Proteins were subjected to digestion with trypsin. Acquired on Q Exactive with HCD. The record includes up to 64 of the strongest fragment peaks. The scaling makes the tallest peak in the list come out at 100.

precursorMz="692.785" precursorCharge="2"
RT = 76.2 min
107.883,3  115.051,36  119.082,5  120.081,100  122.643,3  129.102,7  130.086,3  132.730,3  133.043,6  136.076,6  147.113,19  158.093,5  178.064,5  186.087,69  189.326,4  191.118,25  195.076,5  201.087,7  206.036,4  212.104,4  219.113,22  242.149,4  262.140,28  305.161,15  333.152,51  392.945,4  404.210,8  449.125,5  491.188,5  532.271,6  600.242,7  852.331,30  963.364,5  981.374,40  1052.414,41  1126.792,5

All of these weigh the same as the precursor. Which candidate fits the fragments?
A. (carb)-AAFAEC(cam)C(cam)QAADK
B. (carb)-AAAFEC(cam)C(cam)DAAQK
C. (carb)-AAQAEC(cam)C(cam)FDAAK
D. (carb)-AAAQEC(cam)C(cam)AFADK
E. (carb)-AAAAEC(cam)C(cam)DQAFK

Answer: A
Counting the matched b and y ions gives 11 for A, 8 for B, 6 for C, 5 for D and 4 for E.

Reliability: 0.85
Annotated peaks:
115.051 → b1
120.081 → imm. F
129.102 → y1-H2O
130.086 → y1-NH3
133.043 → imm. C(cam)
147.113 → y1
158.093 → a2
186.087 → b2
191.118 → internal AF-CO
201.087 → internal AE
219.113 → internal AF
262.140 → y2
305.161 → a3
333.152 → b3
404.210 → y4
449.125 → internal C(cam)C(cam)Q
491.188 → y8++
532.271 → y5
600.242 → y10++
852.331 → y7
963.364 → y8-H2O
1052.414 → y9